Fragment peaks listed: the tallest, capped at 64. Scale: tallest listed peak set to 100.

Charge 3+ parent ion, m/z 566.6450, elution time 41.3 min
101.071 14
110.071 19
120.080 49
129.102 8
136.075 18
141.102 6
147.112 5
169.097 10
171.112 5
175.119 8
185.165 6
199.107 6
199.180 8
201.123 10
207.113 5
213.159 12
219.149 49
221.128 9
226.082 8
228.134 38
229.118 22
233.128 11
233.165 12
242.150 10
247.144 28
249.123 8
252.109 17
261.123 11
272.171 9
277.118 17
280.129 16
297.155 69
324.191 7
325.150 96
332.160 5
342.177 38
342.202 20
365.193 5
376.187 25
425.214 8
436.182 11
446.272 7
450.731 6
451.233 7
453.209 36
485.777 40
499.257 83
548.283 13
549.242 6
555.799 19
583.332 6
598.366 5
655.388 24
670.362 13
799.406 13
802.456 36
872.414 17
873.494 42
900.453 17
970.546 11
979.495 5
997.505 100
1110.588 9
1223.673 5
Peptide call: VFEVLLPTESHASLR
Match probability: 99%
Modifications: none; Chemical formula: C77H124N20O23; Mass error: -1.0 ppm; Bond coverage: 11 of 14; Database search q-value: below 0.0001; From protein: Transcription termination/antitermination protein NusG (nusG, A0A0H5B8A8); Residues: 39-53; Species: Prevotella intermedia
Peak annotations:
immonium H: 110.071
immonium F: 120.080
y1: 175.119
a2: 219.149
b2: 247.144
EVL-H2O internal: 324.191
EVL internal: 342.202
b3: 376.187
y4: 446.272
y8^2+: 450.731
y8^2+ iso1: 451.233
y9^2+: 499.257
y10^2+: 555.799
y5: 583.332
y6: 670.362
y7: 799.406
y8: 900.453
y9-H2O: 979.495
y9: 997.505
y10: 1110.588
y11: 1223.673
Apparently also in the isolation window: YPAFGNLVPR [z=2] - b2 261.123, y2 272.171, b3 332.160, y5 598.366, y6 655.388, y7 802.456, y8 873.494, y9 970.546

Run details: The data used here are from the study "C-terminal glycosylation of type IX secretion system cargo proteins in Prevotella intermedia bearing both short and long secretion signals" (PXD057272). This sample is of Prevotella intermedia ATCC 25611 = DSM 20706 origin. The sample: strain: ATCC 25611; medium: brain-heart infusion and tryptic soy broth with hemin, vitamin K and cysteine; time: 24 h growth. enzyme=trypsin. The peptides were measured on Orbitrap Fusion Lumos.